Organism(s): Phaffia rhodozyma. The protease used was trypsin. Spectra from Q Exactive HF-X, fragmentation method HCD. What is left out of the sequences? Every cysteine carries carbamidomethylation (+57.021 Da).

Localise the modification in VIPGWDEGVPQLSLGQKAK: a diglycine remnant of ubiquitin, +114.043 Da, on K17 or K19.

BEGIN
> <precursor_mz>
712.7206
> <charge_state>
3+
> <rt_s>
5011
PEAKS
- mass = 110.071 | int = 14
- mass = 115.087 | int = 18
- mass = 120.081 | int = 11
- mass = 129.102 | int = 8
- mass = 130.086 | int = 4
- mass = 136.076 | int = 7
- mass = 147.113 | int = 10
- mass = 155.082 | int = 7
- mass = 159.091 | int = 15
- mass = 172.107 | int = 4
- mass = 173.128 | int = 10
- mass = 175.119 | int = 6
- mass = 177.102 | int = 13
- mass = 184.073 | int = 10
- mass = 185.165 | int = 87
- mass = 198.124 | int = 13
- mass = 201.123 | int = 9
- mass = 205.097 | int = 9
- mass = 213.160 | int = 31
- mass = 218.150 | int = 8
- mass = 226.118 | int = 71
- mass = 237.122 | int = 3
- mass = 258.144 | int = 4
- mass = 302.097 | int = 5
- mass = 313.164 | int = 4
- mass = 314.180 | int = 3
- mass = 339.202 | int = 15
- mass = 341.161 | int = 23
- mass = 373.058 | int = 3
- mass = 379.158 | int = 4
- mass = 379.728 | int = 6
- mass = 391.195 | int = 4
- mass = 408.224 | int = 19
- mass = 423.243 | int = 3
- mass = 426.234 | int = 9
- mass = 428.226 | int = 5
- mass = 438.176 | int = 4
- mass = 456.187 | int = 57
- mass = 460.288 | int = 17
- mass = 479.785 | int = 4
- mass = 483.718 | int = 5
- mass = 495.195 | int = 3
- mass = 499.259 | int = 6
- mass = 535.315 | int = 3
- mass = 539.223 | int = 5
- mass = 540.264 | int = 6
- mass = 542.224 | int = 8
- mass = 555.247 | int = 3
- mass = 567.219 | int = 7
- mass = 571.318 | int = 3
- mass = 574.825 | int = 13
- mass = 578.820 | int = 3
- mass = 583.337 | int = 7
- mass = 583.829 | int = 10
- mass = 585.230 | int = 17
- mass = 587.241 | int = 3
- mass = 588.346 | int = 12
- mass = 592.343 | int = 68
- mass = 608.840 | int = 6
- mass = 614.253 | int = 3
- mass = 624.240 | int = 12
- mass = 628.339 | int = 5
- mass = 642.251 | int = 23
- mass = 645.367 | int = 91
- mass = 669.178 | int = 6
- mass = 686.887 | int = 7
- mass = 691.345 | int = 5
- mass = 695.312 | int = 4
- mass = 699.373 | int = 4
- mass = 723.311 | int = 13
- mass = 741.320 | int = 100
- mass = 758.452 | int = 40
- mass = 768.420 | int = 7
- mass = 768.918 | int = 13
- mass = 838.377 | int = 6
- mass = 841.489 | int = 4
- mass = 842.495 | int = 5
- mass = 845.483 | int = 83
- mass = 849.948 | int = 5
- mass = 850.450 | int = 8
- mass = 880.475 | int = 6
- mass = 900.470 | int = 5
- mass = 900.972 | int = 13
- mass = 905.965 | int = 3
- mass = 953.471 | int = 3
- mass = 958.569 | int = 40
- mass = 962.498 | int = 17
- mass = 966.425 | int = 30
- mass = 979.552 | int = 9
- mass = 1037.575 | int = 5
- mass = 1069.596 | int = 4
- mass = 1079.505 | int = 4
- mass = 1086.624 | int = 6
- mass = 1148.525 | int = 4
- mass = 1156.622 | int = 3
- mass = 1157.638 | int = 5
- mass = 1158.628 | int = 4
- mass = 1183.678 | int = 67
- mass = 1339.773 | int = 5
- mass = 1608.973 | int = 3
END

Checked against y1 at 147.113 and y2 at 218.150: K17 fits, no fit for K19. The modification resides on K17; written in full, VIPGWDEGVPQLSLGQK(gg)AK.

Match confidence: 99%
Labelled peaks:
* 147.113 = y1 +K
* 218.150 = y2 +A
* 460.288 = y3 +K(gg)
* 588.346 = y4 +Q
* 645.367 = y5 +G
* 758.452 = y6 +L
* 379.728 = y6 2+
* 845.483 = y7 +S
* 423.243 = y7 2+
* 958.569 = y8 +L
* 479.785 = y8 2+
* 1086.624 = y9 +Q
* 1183.678 = y10 +P
* 592.343 = y10 2+
* 1339.773 = y12 +GV
* 962.498 = y17 2+
* 213.160 = b2 +VI
* 953.471 = b9
* 129.102 = y1-H2O
* 130.086 = y1-NH3
* 201.123 = y2-NH3
* 571.318 = y4-NH3
* 628.339 = y5-NH3
* 1069.596 = y9-NH3
* 583.337 = y10-H2O 2+
* 583.829 = y10-NH3 2+
* 185.165 = a2
* 155.082 = internal-PG
* 198.124 = internal-PQ-CO
* 226.118 = internal-PQ
* 258.144 = internal-SLG
* 302.097 = internal-DEG
* 314.180 = internal-K(gg)A
* 339.202 = internal-PQL
* 341.161 = internal-PGW
* 426.234 = internal-PQLS
* 428.226 = internal-GQK(gg)
* 456.187 = internal-PGWD
* 499.259 = internal-GQK(gg)A
* 585.230 = internal-PGWDE
* 642.251 = internal-PGWDEG
* 159.091 = imm(W)